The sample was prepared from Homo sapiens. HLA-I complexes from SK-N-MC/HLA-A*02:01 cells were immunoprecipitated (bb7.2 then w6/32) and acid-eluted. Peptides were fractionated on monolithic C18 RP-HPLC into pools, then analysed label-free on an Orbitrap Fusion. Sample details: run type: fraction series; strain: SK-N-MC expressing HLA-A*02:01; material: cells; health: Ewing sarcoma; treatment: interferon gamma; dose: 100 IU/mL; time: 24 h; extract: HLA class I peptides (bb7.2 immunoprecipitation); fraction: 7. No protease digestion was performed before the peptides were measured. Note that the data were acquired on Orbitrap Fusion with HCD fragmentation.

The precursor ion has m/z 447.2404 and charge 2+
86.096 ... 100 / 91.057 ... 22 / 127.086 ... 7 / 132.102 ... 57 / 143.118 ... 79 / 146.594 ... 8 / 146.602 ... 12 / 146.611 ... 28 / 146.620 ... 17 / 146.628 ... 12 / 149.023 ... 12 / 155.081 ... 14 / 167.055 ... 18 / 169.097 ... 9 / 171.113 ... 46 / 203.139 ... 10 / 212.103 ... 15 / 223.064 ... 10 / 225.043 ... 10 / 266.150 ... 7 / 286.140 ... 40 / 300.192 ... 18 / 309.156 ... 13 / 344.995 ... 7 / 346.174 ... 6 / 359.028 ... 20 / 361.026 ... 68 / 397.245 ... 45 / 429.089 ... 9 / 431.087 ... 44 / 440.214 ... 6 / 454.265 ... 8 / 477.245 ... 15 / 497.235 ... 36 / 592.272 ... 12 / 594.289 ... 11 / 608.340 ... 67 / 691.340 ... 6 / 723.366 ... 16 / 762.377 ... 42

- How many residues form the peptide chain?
  It has 10 residues.

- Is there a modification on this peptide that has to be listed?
  No modification to report.

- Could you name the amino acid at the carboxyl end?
  L/I, leucine or isoleucine.

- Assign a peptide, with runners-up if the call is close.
  GLDPGGPPAL
How sure: near certain

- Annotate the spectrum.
  86.096,L/I immonium
143.118,a2
608.340,y7
132.102,y1
171.113,b2
397.245,y4
762.377,b9
286.140,b3
497.235,b6
300.192,y3
723.366,y8
212.103,int. PGG
477.245,int. PGGPPA
155.081,int. PG
309.156,int. PGGP
594.289,b7
203.139,y2
169.097,int. PA
454.265,y5
127.086,int. PG-28
266.150,int. PPA
440.214,b5
691.340,b8